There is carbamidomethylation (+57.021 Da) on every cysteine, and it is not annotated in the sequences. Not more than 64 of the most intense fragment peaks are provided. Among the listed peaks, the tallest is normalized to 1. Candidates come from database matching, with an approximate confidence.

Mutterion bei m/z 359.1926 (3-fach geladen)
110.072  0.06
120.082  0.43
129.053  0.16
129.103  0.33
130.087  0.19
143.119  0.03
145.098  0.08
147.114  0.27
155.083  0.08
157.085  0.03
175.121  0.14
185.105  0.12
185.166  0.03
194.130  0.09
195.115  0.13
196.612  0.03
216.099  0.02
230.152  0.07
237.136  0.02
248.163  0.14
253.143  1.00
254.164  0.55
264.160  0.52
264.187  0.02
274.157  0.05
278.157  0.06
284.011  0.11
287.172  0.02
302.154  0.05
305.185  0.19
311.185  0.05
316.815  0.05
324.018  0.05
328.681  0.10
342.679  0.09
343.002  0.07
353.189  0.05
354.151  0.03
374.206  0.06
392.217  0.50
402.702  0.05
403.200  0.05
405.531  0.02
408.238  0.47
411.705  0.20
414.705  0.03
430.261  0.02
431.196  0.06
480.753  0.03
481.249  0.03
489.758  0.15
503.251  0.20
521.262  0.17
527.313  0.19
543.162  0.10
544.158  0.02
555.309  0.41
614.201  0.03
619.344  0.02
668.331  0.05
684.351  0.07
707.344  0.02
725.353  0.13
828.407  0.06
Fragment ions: 254.16 -> b2; 392.22 -> y4; 408.24 -> b4; 120.08 -> immonium F; 555.31 -> b5; 129.10 -> y1-H2O; 147.11 -> y1; 411.71 -> y8(2+); 503.25 -> y5-H2O; 527.31 -> a5; 305.19 -> y3; 130.09 -> y1-NH3; 521.26 -> y5; 489.76 -> y9(2+); 248.16 -> y2; 725.35 -> y7; 342.68 -> b6(2+); 155.08 -> internal PG; 230.15 -> y2-H2O; 684.35 -> b6; 278.16 -> b5(2+); 374.21 -> y4-H2O; 828.41 -> b8; 431.20 -> internal PGFE; 302.15 -> internal PGF; 403.20 -> y8-H2O(2+)+i; 402.70 -> y8-H2O(2+); 353.19 -> p-H2O(3+); 311.19 -> internal RPG; 668.33 -> y6; 196.61 -> y4(2+); 414.71 -> b8(2+); 481.25 -> y9-NH3(2+); 480.75 -> y9-H2O(2+); 707.34 -> y7-H2O; 237.14 -> b2-NH3; 287.17 -> y3-H2O
Interpretation: PRPGFESGTK, probability 99%
Molecular formula: C47H74N14O15
Precursor mass error: +9.4 ppm
Matched intensity: 64%
Source protein: NEDD4-like E3 ubiquitin-protein ligase WWP2 (WWP2, O00308)
Protein positions: 475-484
Protein's organism: Homo sapiens
Measured neutral mass: 1074.556 Da

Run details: Sampled organism(s): Homo sapiens. Peptide fragmentation: HCD.